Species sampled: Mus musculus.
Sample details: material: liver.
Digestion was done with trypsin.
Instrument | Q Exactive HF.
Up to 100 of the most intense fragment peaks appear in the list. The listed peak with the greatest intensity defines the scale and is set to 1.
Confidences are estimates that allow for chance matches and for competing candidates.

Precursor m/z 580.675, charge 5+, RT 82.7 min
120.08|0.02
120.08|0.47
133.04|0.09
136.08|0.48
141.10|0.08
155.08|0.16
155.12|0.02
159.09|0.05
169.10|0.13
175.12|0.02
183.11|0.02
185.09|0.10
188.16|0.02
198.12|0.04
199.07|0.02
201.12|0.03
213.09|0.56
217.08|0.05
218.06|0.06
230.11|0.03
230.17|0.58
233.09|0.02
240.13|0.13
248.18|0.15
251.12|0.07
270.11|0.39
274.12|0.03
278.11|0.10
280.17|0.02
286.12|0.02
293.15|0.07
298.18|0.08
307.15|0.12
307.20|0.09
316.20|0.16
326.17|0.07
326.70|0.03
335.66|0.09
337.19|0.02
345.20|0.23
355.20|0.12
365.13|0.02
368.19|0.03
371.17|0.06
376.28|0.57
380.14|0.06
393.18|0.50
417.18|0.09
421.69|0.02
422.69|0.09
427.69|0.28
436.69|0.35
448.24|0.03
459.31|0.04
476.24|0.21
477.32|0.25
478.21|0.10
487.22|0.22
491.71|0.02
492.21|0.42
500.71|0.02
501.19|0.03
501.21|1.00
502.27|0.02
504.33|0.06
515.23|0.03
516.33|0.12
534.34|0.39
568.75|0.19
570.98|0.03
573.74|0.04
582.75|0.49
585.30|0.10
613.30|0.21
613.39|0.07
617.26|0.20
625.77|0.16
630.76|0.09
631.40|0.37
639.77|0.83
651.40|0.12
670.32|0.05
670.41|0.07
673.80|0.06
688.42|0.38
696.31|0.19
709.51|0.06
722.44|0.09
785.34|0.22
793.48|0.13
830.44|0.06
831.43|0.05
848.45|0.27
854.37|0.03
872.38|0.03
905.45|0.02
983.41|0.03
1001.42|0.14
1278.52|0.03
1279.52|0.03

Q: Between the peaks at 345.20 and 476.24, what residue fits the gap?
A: Gap of 131.04 observed, consistent with residue mass 131.04 for methionine (M).

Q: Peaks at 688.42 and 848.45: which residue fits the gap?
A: A residue mass of 160.03, that of cysteine (C) with carbamidomethylation, matches the observed gap of 160.03.

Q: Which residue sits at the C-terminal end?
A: K, lysine.

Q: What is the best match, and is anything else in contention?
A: (tmt)-DMHGDSEYNIMFGPDIC(cam)GPGTK(tmt)
Confidence: firm

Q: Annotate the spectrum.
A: 120.08 -> F immonium, 133.04 -> C(cam) immonium, 136.08 -> Y immonium, 155.08 -> GP internal, 185.09 -> PD-CO internal, 199.07 -> SE-H2O internal, 213.09 -> PD internal, 217.08 -> SE internal, 218.06 -> C(cam)G internal, 230.17 -> whole tag, 270.11 -> GPD internal, 274.12 -> IC(cam) internal, 278.11 -> YN internal, 307.15 -> b3++, 307.20 -> y4-H2O++, 316.20 -> y4++, 326.17 -> PDI internal, 335.66 -> b4++, 345.20 -> b1, 376.28 -> y1, 380.14 -> SEY internal, 393.18 -> b5++, 417.18 -> FGPD internal, 427.69 -> b6-H2O++, 436.69 -> b6++, 448.24 -> a2, 459.31 -> y2-H2O, 476.24 -> b2, 477.32 -> y2, 492.21 -> b7-H2O++, 501.21 -> b7++, 516.33 -> y3-H2O, 534.34 -> y3, 573.74 -> b8-H2O++, 582.75 -> b8++, 585.30 -> a3, 613.30 -> b3, 613.39 -> y4-H2O, 630.76 -> b9-H2O++, 631.40 -> y4, 639.77 -> b9++, 670.32 -> b4, 670.41 -> y5-H2O, 688.42 -> y5, 696.31 -> b10++, 785.34 -> b5, 830.44 -> y6-H2O, 831.43 -> y6-NH3, 848.45 -> y6, 854.37 -> b6-H2O, 872.38 -> b6, 983.41 -> b7-H2O, 1001.42 -> b7, 1278.52 -> b9, 1279.52 -> b9 M+1

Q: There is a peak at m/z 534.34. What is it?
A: The annotation at m/z 534.34 is y3, which stands for the last 3 residues (GTK), charge 1+.

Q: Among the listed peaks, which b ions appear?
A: b1, b2, b3, b4, b5, b6, b7, b8, b9 and b10.

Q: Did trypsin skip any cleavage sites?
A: Missed sites: 0.